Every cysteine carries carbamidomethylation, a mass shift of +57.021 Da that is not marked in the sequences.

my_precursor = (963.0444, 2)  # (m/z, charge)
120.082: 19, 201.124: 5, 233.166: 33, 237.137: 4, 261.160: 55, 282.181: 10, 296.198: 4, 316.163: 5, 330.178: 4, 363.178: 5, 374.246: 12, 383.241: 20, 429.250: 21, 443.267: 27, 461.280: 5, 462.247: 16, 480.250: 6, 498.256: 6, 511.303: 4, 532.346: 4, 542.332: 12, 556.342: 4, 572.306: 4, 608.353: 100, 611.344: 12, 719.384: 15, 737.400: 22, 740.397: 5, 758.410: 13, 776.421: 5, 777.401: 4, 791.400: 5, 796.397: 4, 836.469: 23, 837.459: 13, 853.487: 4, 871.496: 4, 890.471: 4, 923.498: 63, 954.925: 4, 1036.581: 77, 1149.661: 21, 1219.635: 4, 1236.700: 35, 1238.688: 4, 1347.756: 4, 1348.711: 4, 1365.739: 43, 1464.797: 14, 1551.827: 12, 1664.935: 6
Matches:
1. FLLSVESILSVEPGAHVK 99%
Chemical formula: C89H145N21O26; Monoisotopic mass: 1924.0670 Da; Share of listed intensity explained: 83%; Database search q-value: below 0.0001; Measured neutral mass: 1924.074 Da; Order not shown by the fragments: F1-L2, G14-A15, H16-K18
Interpreted peaks:
F immonium 120.082
internal-LS 201.124
a2 233.166
internal-HV 237.137
b2 261.160
internal-PGAH 363.178
b3 374.246
y3 383.241
b4-H2O 443.267
b4 461.280
y9²⁺ 462.247
y5 511.303
b5-H2O 542.332
y6 608.353
y7-H2O 719.384
y7 737.400
b7-H2O 758.410
b7 776.421
y8 836.469
b8-H2O 871.496
y9 923.498
y10 1036.581
y11 1149.661
y12 1236.700
y13-NH3 1348.711
y13 1365.739
y14 1464.797
y15 1551.827
y16 1664.935

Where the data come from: The analysed material came from Brucella abortus. Sample details: strain: 104-M; material: cells. Protease: trypsin. The instrument used was Q Exactive.